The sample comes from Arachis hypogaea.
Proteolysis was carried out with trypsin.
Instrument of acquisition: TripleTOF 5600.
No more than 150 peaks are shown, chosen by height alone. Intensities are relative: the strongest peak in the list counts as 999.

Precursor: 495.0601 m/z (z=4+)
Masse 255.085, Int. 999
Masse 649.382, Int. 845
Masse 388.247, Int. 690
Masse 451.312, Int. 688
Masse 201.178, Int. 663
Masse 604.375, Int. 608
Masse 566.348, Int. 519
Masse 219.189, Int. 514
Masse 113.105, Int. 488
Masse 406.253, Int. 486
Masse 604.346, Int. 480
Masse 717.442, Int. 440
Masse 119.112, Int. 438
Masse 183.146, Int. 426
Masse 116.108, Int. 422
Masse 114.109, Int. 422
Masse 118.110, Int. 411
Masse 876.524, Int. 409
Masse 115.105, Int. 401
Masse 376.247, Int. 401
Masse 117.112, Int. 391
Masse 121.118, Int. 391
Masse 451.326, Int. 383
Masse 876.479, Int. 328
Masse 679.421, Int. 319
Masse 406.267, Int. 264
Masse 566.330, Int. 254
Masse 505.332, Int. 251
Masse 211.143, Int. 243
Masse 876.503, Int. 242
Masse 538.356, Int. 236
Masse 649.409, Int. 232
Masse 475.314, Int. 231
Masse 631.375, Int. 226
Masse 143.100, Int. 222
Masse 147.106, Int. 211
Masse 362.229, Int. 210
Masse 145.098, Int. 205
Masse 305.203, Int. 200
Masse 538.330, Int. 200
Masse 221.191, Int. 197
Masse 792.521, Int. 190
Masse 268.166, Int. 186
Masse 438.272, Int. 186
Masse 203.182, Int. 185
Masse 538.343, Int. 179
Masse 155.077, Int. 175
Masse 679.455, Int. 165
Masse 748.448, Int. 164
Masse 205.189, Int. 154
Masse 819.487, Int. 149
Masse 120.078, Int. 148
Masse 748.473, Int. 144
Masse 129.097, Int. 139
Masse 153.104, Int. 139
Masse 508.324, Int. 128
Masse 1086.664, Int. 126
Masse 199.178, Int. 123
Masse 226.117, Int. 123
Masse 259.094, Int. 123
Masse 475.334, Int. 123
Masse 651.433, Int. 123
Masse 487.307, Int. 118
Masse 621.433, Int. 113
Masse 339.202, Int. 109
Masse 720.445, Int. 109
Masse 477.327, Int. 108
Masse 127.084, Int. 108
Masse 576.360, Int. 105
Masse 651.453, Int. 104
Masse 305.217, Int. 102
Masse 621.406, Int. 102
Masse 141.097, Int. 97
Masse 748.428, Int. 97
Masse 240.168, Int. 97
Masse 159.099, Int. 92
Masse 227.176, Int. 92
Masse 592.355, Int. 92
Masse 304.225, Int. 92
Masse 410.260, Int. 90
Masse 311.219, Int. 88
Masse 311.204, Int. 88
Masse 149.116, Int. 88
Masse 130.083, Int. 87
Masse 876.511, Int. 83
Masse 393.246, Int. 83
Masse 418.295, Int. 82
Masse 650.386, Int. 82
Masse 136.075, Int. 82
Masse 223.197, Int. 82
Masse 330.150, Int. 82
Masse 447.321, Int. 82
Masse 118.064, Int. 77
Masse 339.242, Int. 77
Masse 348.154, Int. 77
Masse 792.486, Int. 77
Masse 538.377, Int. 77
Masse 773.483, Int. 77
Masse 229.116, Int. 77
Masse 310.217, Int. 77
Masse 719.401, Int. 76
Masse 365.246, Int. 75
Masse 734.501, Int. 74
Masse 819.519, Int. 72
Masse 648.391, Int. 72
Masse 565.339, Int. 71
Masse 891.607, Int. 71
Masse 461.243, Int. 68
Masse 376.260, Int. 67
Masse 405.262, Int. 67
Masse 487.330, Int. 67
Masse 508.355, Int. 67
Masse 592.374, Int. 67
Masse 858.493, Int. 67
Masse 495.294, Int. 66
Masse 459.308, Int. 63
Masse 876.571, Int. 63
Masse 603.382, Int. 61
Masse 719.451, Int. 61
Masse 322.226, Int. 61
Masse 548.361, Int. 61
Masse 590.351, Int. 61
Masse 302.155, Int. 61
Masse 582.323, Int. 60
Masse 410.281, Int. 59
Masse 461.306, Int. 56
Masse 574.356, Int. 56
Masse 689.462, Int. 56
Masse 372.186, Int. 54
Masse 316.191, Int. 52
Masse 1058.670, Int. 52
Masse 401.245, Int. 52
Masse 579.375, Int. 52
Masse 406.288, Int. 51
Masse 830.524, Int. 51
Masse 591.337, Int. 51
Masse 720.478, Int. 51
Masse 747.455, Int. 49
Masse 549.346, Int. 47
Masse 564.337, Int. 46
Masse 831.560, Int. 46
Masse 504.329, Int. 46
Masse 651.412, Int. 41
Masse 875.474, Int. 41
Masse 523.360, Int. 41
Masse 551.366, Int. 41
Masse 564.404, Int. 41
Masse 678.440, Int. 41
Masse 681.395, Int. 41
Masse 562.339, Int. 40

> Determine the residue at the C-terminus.
K (lysine).

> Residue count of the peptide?
Residue count: 14.

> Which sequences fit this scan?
{"[iTRAQ8plex]-TVSGVAGPLVILDK[iTRAQ8plex]": 0.99}

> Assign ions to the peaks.
reporter ion at 113.105, reporter ion at 114.109, reporter ion at 115.105, reporter ion at 116.108, reporter ion at 117.112, reporter ion at 118.110, reporter ion at 119.112, reporter ion at 121.118, int(GPL) at 268.166, int(AGPL) at 339.202, y4-NH3^2+ at 388.247, b1 at 406.267, y1 at 451.312, a2 at 477.327, b2 at 505.332, y7^2+ at 551.366, y2 at 566.348, b3-H2O at 574.356, b3 at 592.355, b4-H2O at 631.375, b4 at 649.382, b4 isotope at 650.386, int(PLVILD) at 651.412, y3 at 679.421, b5 at 748.448, y4 at 792.521, b6 at 819.487, b7-H2O at 858.493, b7 at 876.511, b9 at 1086.664